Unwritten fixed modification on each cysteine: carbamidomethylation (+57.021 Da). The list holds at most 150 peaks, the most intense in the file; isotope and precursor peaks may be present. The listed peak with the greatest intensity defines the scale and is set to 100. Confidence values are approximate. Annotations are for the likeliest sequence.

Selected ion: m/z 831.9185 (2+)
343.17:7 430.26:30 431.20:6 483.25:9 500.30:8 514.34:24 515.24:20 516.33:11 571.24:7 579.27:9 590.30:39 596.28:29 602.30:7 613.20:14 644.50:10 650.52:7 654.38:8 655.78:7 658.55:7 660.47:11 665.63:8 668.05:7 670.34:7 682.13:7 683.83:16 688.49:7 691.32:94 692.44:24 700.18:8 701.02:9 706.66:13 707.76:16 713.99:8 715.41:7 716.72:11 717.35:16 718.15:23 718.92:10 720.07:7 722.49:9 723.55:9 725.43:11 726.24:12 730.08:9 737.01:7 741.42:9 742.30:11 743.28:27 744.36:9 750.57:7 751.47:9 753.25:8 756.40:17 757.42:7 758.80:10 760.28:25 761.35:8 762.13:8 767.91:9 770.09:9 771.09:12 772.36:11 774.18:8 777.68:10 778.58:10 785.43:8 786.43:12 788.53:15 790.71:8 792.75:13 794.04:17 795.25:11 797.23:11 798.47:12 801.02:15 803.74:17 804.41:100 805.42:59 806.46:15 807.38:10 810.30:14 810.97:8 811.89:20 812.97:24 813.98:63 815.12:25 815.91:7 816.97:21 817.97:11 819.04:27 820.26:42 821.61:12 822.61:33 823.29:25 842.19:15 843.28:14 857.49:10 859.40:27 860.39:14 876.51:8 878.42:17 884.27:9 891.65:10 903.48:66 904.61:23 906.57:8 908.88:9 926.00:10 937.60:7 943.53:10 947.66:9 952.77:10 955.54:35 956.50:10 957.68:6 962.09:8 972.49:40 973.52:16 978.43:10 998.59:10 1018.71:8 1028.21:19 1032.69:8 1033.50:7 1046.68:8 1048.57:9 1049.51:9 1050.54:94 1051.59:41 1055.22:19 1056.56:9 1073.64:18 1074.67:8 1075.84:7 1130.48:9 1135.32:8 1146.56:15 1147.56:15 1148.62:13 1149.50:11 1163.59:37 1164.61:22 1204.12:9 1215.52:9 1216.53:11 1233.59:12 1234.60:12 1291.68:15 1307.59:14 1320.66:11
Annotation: y3 343.17; y4 430.26; y5 590.30; y6 691.32; y7 804.41; y8 903.48; y9 1050.54; y10 1163.59; y11 1291.68; b5 500.30; b6 613.20; b7 760.28; b8 859.40; b9 972.49; b10 1073.64; b11 1233.59; b12 1320.66; y7-H2O 786.43; y10-NH3 1146.56; b5-NH3 483.25; b6-NH3 596.28; b10-NH3 1056.56; b11-NH3 1216.53; prec-H2O(2+) 822.61; y4 13C 431.20; y6 13C 692.44; b7 13C 761.35; y7 13C 805.42; b8 13C 860.39; y8 13C 904.61; b9 13C 973.52; y9 13C 1051.59; b10 13C 1074.67; y10 13C 1164.61; b11 13C 1234.60
Putative peptide: AADNQLFVLTCSPAR 99%
Calculated mass: 1661.8195 Da | Precursor error: +1.7 ppm | Intensity explained: 41% | Backbone bonds with an ion: 9 of 14 | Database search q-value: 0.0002 | Species: Ceratopteris richardii | Measured neutral mass: 1661.822 Da

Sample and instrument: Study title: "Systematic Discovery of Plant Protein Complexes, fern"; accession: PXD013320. Organism: Ceratopteris richardii. Enzyme: trypsin. The instrument in this experiment was Orbitrap Fusion. Expect fragment mass errors of up to 0.5 m/z.